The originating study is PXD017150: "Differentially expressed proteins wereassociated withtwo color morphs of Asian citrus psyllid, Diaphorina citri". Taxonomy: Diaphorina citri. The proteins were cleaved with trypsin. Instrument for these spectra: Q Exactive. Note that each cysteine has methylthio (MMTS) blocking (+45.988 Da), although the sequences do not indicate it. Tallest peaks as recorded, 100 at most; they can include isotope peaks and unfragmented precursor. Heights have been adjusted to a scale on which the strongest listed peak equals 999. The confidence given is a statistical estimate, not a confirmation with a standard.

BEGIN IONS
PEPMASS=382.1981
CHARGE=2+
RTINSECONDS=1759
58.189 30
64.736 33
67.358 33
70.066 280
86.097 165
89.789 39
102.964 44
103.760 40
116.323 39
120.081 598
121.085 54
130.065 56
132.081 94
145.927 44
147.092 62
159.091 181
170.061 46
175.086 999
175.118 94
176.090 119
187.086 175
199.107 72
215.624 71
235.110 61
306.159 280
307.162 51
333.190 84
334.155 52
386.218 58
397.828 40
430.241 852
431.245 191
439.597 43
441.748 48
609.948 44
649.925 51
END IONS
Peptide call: SKQGGMR
Confidence: 85%
Alternatives: something unlisted (15%)
Modified residues: none | Monoisotopic mass: 762.3807 Da | Error: +1.3 ppm | Intensity explained: 10% | Bond coverage: 2 of 6 | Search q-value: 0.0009 | Protein match: CDK5 regulatory subunit-associated protein 1-like (LOC103524524, A0A1S4ESH0)
Explained peaks: [(175.118, "y1"), (199.107, "b2-NH3"), (306.159, "y2"), (307.162, "y2 iso1")]